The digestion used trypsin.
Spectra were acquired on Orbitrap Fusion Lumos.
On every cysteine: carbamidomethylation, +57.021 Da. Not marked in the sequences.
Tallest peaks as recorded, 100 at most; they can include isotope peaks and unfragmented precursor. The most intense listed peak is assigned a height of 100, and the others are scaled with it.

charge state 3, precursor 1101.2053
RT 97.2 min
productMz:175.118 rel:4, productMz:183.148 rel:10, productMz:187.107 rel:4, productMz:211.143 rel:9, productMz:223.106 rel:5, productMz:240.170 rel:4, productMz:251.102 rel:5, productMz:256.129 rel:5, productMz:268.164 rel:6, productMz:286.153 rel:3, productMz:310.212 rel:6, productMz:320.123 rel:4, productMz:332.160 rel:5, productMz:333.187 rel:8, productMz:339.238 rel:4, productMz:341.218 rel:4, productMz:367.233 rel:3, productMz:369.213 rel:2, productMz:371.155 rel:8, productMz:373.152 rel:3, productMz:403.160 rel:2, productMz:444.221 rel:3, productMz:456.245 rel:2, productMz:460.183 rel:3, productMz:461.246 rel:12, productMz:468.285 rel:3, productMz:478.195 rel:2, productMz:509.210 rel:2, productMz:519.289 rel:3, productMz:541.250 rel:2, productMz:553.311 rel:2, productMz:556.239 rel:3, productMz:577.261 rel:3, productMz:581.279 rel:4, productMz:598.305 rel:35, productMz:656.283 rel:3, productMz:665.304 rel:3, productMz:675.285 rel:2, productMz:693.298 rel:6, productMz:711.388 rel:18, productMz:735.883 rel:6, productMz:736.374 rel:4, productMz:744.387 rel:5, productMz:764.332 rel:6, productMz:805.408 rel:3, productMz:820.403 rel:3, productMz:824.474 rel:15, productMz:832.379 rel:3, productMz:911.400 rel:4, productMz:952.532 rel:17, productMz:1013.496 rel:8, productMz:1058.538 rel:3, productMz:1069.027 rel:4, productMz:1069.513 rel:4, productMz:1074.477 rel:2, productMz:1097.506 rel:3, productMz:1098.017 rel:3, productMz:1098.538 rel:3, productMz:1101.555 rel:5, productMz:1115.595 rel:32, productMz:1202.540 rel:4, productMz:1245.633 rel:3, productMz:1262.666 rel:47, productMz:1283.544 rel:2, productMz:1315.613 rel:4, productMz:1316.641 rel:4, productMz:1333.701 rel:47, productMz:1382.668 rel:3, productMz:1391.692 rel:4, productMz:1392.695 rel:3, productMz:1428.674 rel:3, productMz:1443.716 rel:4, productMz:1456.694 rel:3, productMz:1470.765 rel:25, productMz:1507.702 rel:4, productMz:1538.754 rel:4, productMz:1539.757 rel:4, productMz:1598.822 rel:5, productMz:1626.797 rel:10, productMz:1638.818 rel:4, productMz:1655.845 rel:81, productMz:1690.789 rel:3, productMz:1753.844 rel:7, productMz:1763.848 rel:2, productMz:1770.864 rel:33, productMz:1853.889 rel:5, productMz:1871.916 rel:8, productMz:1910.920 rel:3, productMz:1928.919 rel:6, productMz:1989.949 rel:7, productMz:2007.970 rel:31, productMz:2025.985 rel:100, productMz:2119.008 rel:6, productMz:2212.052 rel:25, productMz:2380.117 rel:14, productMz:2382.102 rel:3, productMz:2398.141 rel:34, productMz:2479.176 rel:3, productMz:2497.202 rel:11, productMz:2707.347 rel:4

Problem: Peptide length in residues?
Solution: Its length is 30 residues.

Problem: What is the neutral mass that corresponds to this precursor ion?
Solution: The calculation (m/z − 1.00728) × 3 returns 3300.594 Da.

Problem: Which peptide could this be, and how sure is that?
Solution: VSYSTGPIVWGEPGTN(+0.98)GQHAFYQLIHQGTR
Certainty: high

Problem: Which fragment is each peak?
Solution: 175.118: y1; 333.187: y3; 461.246: y4; 598.305: y5; 711.388: y6; 824.474: y7; 952.532: y8; 1115.595: y9; 1262.666: y10; 1333.701: y11; 1470.765: y12; 735.883: y12 2+; 1598.822: y13; 1655.845: y14; 1770.864: y15; 1871.916: y16; 1928.919: y17; 2025.985: y18; 1013.496: y18 2+; 2212.052: y20; 2398.141: y21; 2497.202: y22; 2707.347: y24; 187.107: b2; 805.408: b8; 444.221: y4-NH3; 581.279: y5-NH3; 1245.633: y10-NH3; 1638.818: y14-NH3; 1753.844: y15-NH3; 1853.889: y16-H2O; 1910.920: y17-H2O; 2007.970: y18-H2O; 1069.513: y19-NH3 2+; 2380.117: y21-H2O; 2479.176: y22-H2O; 332.160: b3-H2O; 577.261: b6-H2O; 183.148: internal PI-CO; 211.143: internal PI; 223.106: internal SY-CO; 251.102: internal SY; 256.129: internal TGP; 268.164: internal GPI; 286.153: internal VW; 310.212: internal PIV; 367.233: internal GPIV; 369.213: internal TGPI; 371.155: internal PGTN(+0.98); 373.152: internal WGE; 553.311: internal PIVWG; 556.239: internal PGTN(+0.98)GQ

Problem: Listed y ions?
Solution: y1, y3, y4, y5, y6, y7, y8, y9, y10, y11, y12, y13, y14, y15, y16, y17, y18, y20, y21, y22 and y24.

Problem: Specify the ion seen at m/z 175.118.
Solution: The ion y1 gives the peak at m/z 175.118; it corresponds to the last residue (R), charge 1+.